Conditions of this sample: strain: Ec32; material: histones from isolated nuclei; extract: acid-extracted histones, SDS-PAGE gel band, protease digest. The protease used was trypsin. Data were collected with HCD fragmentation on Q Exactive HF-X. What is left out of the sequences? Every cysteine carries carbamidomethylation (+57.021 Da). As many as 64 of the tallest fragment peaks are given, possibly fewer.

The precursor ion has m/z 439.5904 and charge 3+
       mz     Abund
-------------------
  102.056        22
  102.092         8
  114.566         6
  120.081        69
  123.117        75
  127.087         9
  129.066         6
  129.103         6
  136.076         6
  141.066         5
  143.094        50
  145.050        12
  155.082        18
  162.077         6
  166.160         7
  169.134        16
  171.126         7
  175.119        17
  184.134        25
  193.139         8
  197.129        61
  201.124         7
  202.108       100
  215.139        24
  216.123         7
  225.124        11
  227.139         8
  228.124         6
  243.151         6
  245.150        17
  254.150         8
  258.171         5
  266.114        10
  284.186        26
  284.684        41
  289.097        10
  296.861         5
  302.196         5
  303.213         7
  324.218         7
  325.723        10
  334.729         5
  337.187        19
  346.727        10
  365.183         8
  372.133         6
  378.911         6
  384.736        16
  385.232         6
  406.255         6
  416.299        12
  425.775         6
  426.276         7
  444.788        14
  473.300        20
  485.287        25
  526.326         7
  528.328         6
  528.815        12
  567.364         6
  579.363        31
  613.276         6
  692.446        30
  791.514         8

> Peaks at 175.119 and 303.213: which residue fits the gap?
Spacing 128.094 -> lysine (K), residue mass 128.095.

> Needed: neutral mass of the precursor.
From (m/z − 1.00728) × 3 we get 1315.749 Da.

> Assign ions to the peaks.
102.06 -> a(1), 136.08 -> Imm-Y, 175.12 -> y(1), 215.14 -> a(2), 225.12 -> b(2)-H2O, 254.15 -> internal GPV, 303.21 -> y(2), 346.73 -> y(5)^2+, 416.30 -> y(3), 444.79 -> y(7)^2+, 473.30 -> y(8)^2+, 528.82 -> y(9)-H2O^2+, 579.36 -> y(4), 692.45 -> y(5), 791.51 -> y(6)

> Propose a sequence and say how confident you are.
ELEGPVLYLKR (confident, 99%)

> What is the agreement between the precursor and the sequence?
Using the theoretical m/z of 439.5906, one obtains an error of -0.5 ppm.

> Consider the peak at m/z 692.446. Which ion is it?
mz=692.446; ion=y(5); description=the last 5 residues (LYLKR), charge 1+

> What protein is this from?
Profilin (PFN1, D8LT76), residues 91 to 101.

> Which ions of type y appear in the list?
y1, y2, y3, y4, y5, y6, y7 and y8.